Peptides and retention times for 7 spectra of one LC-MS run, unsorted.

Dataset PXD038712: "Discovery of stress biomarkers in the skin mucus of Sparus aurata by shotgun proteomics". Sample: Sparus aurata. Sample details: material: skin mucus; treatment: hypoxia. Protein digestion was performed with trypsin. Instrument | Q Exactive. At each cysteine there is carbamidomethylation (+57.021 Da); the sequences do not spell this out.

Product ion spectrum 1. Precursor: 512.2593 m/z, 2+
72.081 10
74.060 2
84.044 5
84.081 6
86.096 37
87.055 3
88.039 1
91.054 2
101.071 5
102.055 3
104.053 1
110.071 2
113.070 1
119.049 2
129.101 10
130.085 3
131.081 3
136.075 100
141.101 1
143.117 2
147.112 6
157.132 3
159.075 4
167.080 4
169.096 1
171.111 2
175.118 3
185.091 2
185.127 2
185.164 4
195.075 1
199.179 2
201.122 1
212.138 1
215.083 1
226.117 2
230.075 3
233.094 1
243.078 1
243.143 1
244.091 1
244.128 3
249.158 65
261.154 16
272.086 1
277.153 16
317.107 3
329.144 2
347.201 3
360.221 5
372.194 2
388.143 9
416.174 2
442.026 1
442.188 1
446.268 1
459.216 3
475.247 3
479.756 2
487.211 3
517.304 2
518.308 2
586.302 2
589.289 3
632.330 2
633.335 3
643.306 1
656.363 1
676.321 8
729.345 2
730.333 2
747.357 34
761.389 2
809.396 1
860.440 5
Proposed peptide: YLASNDVNK
Assignment confidence: confident, 99%
Ions assigned: 72.08 = imm. V; 84.08 = imm. K-NH3; 86.10 = imm. L/I; 87.06 = imm. N; 88.04 = imm. D; 129.10 = y_1-H2O; 130.09 = y_1-NH3; 131.08 = int AS-CO; 136.08 = imm. Y; 147.11 = y_1; 157.13 = int LA-CO; 159.08 = int AS; 185.13 = int LA; 230.08 = int ND; 243.14 = y_2-H2O; 244.13 = y_2-NH3; 249.16 = a_2; 261.15 = y_2; 277.15 = b_2; 317.11 = int SND; 329.14 = int NDV; 360.22 = y_3; 388.14 = int ASND; 416.17 = int SNDV; 475.25 = y_4; 589.29 = y_5; 676.32 = y_6; 729.35 = y_7-H2O; 730.33 = y_7-NH3; 747.36 = y_7; 860.44 = y_8
RT (min): 23.5

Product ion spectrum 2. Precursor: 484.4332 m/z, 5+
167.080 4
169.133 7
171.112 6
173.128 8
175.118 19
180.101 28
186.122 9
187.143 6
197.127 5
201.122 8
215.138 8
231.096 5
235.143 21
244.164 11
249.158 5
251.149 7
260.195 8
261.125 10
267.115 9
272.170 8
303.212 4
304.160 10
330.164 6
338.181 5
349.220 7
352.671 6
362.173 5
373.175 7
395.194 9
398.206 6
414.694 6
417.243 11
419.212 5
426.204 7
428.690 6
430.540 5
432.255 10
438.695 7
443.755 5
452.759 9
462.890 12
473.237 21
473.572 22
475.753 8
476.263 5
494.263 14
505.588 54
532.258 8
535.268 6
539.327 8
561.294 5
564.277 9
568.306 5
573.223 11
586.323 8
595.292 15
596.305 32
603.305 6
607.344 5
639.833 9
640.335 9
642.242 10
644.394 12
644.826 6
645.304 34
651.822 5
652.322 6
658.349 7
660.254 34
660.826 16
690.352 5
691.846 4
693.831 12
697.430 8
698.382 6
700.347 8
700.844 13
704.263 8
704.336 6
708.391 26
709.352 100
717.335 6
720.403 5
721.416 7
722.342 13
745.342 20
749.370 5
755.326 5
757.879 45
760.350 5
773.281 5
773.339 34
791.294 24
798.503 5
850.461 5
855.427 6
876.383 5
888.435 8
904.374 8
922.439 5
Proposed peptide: MGERDDSLPPEFRPTEEERK
Assignment confidence: confident, 99%
Ions assigned: 303.21 = y_2; 432.26 = y_3; 473.24 = y_11+++; 473.57 = y_11+++ isotope; 505.59 = y_12+++; 561.29 = y_4; 596.31 = y_9++; 651.82 = y_10-H2O++; 652.32 = y_10-H2O++ isotope; 660.83 = y_10++; 700.35 = y_11-H2O++; 700.84 = y_11-NH3++; 704.26 = b_6; 709.35 = y_11++; 749.37 = y_12-NH3++; 757.88 = y_12++; 773.28 = b_7-H2O; 791.29 = b_7; 876.38 = a_8; 888.44 = y_7; 904.37 = b_8
RT (min): 77.4

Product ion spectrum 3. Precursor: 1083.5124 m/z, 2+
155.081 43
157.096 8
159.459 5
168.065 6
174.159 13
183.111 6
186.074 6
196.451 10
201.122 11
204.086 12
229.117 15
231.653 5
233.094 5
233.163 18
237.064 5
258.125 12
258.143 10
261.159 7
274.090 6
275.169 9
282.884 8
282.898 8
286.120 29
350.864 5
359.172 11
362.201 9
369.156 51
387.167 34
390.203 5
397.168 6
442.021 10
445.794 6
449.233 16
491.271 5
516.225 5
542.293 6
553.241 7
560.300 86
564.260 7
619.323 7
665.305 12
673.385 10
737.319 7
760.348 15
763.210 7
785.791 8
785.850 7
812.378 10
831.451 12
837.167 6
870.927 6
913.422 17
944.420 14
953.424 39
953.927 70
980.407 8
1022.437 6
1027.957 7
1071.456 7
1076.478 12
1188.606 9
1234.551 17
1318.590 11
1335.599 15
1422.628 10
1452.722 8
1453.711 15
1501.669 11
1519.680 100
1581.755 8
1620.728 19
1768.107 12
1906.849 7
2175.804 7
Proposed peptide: IFPGMTPSTGTYTFTDSSQK
Assignment confidence: probable, 90%
Ions assigned: 233.16 = a_2; 258.14 = y_2-NH3; 261.16 = b_2; 275.17 = y_2; 286.12 = int PGM; 362.20 = y_3; 387.17 = int PGMT; 449.23 = y_4; 564.26 = y_5; 665.31 = y_6; 760.35 = y_14++; 812.38 = y_7; 913.42 = y_8; 944.42 = y_18-H2O++; 953.42 = y_18++; 953.93 = y_18++ isotope; 1076.48 = y_9; 1234.55 = y_11; 1335.60 = y_12; 1422.63 = y_13; 1501.67 = y_14-H2O; 1519.68 = y_14; 1620.73 = y_15
Looks chimeric with: EVIDQETYDEISALPTSQK (2+, m/z 1083.53): 229.12 = b_2; 560.30 = y_5; 673.39 = y_6; 831.45 = y_8; 1188.61 = y_11; 1452.72 = y_13; 1581.76 = y_14
RT (min): 108.5

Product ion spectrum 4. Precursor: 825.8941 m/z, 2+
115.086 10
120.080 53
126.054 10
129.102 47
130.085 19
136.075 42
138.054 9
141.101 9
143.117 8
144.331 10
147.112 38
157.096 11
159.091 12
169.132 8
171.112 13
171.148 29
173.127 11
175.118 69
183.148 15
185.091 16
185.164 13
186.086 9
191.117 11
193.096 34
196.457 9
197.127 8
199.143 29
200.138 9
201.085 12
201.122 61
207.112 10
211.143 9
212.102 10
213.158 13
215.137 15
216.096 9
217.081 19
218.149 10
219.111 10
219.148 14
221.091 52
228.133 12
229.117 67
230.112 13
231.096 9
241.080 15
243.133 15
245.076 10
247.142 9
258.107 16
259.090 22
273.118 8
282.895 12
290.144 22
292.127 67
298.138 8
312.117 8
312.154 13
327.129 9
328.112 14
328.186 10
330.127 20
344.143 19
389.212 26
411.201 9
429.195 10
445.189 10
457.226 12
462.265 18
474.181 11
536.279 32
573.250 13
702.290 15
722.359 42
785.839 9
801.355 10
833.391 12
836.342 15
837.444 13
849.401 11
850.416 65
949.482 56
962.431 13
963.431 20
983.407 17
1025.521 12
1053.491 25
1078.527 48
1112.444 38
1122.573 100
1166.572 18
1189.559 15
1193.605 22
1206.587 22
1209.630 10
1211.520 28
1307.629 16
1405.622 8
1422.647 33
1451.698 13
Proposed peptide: VEDTQEVQWFVDR
Assignment confidence: confident, 99%
Ions assigned: 120.08 = imm. F; 159.09 = imm. W; 175.12 = y_1; 201.12 = a_2; 229.12 = b_2; 273.12 = y_2-NH3; 290.14 = y_2; 344.14 = b_3; 389.21 = y_3; 445.19 = b_4; 474.18 = int EDTQ; 536.28 = y_4; 573.25 = b_5; 702.29 = b_6; 722.36 = y_5; 801.36 = b_7; 833.39 = y_6-NH3; 850.42 = y_6; 949.48 = y_7; 1078.53 = y_8; 1189.56 = y_9-NH3; 1206.59 = y_9; 1307.63 = y_10; 1405.62 = y_11-NH3; 1422.65 = y_11
RT (min): 108.0

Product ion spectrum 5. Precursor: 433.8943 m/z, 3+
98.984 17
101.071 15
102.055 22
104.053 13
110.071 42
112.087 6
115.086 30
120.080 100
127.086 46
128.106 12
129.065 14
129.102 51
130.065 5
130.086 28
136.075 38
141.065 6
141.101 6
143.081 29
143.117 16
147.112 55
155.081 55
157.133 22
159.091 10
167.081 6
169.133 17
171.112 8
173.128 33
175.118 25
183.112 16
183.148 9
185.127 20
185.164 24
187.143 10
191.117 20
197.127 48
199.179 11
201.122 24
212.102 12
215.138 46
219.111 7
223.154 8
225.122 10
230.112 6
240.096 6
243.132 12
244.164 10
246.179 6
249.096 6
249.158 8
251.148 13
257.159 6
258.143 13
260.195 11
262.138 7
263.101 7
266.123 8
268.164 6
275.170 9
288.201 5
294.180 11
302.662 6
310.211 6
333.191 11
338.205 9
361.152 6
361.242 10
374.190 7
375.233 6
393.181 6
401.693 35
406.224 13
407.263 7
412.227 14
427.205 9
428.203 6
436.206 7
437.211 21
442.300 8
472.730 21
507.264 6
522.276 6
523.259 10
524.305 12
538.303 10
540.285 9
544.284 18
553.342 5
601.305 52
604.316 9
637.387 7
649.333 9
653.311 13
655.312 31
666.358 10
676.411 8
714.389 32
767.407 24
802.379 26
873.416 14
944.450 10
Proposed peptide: ELIAAFDQHQK
Assignment confidence: confident, 99%
Ions assigned: 101.07 = imm. Q; 102.06 = a_1; 110.07 = imm. H; 120.08 = imm. F; 129.10 = y_1-H2O; 130.09 = y_1-NH3; 147.11 = y_1; 215.14 = a_2; 225.12 = b_2-H2O; 243.13 = b_2; 257.16 = y_2-H2O; 258.14 = y_2-NH3; 275.17 = y_2; 338.21 = b_3-H2O; 393.18 = y_6-NH3++; 401.69 = y_6++; 412.23 = y_3; 428.20 = y_7-H2O++; 437.21 = y_7++; 472.73 = y_8++; 522.28 = y_4-H2O; 523.26 = y_4-NH3; 540.29 = y_4; 655.31 = y_5; 802.38 = y_6; 873.42 = y_7; 944.45 = y_8
RT (min): 55.6

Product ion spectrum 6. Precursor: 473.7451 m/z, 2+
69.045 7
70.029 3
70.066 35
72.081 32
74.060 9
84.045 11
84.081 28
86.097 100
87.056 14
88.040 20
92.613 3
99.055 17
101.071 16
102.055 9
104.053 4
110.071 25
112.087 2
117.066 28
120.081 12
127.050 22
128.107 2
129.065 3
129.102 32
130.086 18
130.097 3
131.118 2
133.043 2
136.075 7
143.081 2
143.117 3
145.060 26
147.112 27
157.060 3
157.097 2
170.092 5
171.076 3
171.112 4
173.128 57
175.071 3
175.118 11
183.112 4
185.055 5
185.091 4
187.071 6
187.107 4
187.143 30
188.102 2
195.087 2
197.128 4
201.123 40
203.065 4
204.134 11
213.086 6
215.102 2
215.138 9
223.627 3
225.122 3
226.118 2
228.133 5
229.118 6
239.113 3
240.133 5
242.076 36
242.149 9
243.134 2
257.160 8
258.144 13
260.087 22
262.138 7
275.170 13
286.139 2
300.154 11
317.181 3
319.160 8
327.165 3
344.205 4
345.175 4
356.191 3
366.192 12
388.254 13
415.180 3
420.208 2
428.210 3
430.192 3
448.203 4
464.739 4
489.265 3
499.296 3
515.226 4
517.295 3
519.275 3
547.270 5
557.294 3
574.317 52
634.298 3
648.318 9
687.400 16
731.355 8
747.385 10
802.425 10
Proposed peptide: GSDLGELQK
Assignment confidence: confident, 99%
Ions assigned: 84.05 = imm. E-H2O; 84.08 = imm. K-NH3; 86.10 = imm. L/I; 88.04 = imm. D; 101.07 = imm. Q; 102.06 = imm. E; 117.07 = a_2; 127.05 = b_2-H2O; 129.10 = y_1-H2O; 130.09 = y_1-NH3; 145.06 = b_2; 147.11 = y_1; 242.08 = b_3-H2O; 257.16 = y_2-H2O; 258.14 = y_2-NH3; 260.09 = b_3; 275.17 = y_2; 286.14 = int DLG; 300.15 = int LGE; 344.21 = y_6++; 388.25 = y_3; 415.18 = int DLGE; 428.21 = int GELQ; 430.19 = b_5; 464.74 = precursor-H2O++; 517.30 = y_4; 557.29 = y_5-NH3; 574.32 = y_5; 687.40 = y_6; 802.43 = y_7
Looks chimeric with: SIVTVEDGK (2+, m/z 474.26): 201.12 = b_2; 204.13 = y_2; 319.16 = y_3; 448.20 = y_4; 547.27 = y_5; 648.32 = y_6; 747.39 = y_7
RT (min): 30.3

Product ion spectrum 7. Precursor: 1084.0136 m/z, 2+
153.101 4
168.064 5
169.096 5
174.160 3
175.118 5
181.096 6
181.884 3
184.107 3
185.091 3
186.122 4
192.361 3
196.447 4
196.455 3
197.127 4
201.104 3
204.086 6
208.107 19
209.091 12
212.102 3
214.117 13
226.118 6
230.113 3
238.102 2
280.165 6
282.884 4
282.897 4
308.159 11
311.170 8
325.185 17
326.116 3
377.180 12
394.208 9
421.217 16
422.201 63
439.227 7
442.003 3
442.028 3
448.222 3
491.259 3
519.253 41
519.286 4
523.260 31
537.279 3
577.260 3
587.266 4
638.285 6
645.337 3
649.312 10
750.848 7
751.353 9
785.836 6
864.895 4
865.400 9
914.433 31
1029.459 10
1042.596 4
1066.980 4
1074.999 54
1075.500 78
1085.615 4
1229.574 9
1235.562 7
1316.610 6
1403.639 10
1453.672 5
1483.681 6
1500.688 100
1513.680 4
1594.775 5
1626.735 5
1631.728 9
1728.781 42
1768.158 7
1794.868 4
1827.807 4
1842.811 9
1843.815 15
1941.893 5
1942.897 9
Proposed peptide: QPVNPMPSSSLDYLDNAYR
Assignment confidence: confident, 99%
Ions assigned: 175.12 = y_1; 184.11 = int NP-CO; 185.09 = int PS; 186.12 = int VN-CO; 197.13 = int PV; 208.11 = b_2-H2O; 209.09 = b_2-NH3; 212.10 = int NP; 214.12 = int VN; 226.12 = b_2; 308.16 = b_3-NH3; 311.17 = int PVN; 325.19 = b_3; 421.22 = b_4-H2O; 422.20 = b_4-NH3; 439.23 = b_4; 519.25 = b_5-NH3; 523.26 = y_4; 587.27 = int PSSSLD; 638.29 = y_5; 649.31 = b_6-H2O; 750.85 = y_13++; 751.35 = y_13++ isotope; 864.90 = y_15++; 865.40 = y_15++ isotope; 914.43 = y_7; 1029.46 = y_8; 1075.00 = precursor-H2O++; 1075.50 = precursor-NH3++; 1229.57 = y_10; 1235.56 = b_12-H2O; 1316.61 = y_11; 1403.64 = y_12; 1500.69 = y_13; 1626.74 = b_15-H2O; 1631.73 = y_14; 1728.78 = y_15; 1842.81 = y_16; 1843.82 = y_16 isotope; 1941.89 = y_17; 1942.90 = y_17 isotope
RT (min): 115.9